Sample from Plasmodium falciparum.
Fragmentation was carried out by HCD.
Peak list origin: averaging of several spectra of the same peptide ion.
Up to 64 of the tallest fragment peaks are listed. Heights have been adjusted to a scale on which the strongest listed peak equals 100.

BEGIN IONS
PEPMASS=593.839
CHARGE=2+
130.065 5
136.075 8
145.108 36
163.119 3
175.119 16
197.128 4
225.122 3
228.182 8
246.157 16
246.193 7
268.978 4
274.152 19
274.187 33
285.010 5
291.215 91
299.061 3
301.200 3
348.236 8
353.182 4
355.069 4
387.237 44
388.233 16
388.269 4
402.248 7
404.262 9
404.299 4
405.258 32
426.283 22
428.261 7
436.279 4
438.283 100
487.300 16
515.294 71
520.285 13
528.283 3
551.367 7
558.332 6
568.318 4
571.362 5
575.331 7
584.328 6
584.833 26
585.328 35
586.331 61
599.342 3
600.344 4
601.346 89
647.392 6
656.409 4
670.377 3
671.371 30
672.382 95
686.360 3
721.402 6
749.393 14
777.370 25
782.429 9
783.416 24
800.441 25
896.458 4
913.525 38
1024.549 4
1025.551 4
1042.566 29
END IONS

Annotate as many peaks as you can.
136.075 = immonium Y, 145.108 = cleaved tag, 246.157 = a1, 274.152 = b1, 274.187 = y1-NH3, 291.215 = y1, 387.237 = b2, 388.233 = b2 isotope, 438.283 = y2, 487.300 = a3, 515.294 = b3, 558.332 = a4, 568.318 = b4-H2O, 584.833 = prec-H2O++, 585.328 = prec-NH3++, 586.331 = b4, 601.346 = y3, 672.382 = y4, 721.402 = a5, 749.393 = b5, 783.416 = y5-NH3, 800.441 = y5, 896.458 = b6, 913.525 = y6

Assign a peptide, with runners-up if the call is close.
[+144.1021]-ELQAYFK[+144.1021]
Probability: 99%
Could also be: none close

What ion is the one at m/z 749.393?
The m/z 749.393 peak is b5, meaning the first 5 residues (ELQAY), charge 1+.